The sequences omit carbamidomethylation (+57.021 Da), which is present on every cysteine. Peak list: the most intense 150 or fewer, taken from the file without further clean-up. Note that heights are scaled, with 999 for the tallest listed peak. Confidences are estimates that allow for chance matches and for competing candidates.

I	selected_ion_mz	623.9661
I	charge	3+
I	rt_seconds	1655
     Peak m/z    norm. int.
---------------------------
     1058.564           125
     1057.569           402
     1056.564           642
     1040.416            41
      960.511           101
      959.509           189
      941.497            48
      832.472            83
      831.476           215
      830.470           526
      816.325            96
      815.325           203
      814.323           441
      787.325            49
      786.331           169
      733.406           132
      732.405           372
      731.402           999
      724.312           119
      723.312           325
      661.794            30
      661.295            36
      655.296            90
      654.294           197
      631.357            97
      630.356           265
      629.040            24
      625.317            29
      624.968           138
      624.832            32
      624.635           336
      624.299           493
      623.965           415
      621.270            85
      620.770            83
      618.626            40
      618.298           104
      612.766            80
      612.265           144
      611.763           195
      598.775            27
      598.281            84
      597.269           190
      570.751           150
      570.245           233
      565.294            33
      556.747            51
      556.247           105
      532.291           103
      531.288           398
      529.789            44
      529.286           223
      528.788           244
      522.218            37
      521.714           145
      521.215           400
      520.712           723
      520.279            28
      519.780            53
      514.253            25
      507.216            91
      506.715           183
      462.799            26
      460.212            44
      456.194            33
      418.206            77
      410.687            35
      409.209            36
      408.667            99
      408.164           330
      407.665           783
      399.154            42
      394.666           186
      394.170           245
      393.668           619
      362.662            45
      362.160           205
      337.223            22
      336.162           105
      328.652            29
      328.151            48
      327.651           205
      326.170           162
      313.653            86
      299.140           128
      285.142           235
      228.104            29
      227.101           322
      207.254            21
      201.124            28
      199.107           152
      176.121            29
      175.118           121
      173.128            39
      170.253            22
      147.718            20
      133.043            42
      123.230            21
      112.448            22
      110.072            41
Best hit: SRESHGCPEVTVINER - 99%
PTMs: only the fixed ones; Elemental formula: C75H124N26O28S; Monoisotopic mass: 1868.8799 Da; Mass error: -1.8 ppm; Cleavages seen: 11 of 15; Organism: Homo sapiens
Fragment assignments:
  175.118 y1
  418.206 y3
  531.288 y4
  630.356 y5
  731.402 y6
  830.470 y7
  959.509 y8
  1056.564 y9
  528.788 y9 2+
  460.212 b4
  597.269 b5
  299.140 b5 2+
  654.294 b6
  327.651 b6 2+
  814.323 b7
  407.665 b7 2+
  456.194 b8 2+
  1040.416 b9
  520.712 b9 2+
  570.245 b10 2+
  620.770 b11 2+
  941.497 y8-H2O
  519.780 y9-H2O 2+
  399.154 b7-NH3 2+
  611.763 b11-H2O 2+
  661.295 b12-H2O 2+
  786.331 a7
  623.965 precursor 3+
  173.128 internal VT-CO
  199.107 internal PE-CO
  201.124 internal VT
  227.101 internal PE
  326.170 internal PEV
  110.072 immonium H
  133.043 immonium C(cam)
  176.121 y1 M+1
  228.104 internal PE M+1
  328.151 b6 2+ M+1
  328.652 b6 2+ M+2
  408.164 b7 2+ M+1
  408.667 b7 2+ M+2
  520.279 y9-H2O 2+ M+1
  521.215 b9 2+ M+1
  521.714 b9 2+ M+2
  522.218 b9 2+ M+3
  529.286 y9 2+ M+1
  529.789 y9 2+ M+2
  532.291 y4 M+1
  570.751 b10 2+ M+1
  612.265 b11-H2O 2+ M+1
  612.766 b11-H2O 2+ M+2
  621.270 b11 2+ M+1
  624.299 precursor 3+ M+1
  624.635 precursor 3+ M+2
  624.968 precursor 3+ M+3
  631.357 y5 M+1
  655.296 b6 M+1
  661.794 b12-H2O 2+ M+1
  732.405 y6 M+1
  733.406 y6 M+2
  815.325 b7 M+1
  816.325 b7 M+2
  831.476 y7 M+1
  832.472 y7 M+2
  960.511 y8 M+1
  1057.569 y9 M+1
  1058.564 y9 M+2

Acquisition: The sample comes from Homo sapiens. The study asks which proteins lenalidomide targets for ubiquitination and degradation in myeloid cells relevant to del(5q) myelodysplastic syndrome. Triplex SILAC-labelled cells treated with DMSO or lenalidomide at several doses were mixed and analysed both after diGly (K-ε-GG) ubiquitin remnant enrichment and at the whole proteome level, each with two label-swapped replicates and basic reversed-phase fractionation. The proteins were cleaved with trypsin. Ion dissociation was performed by HCD.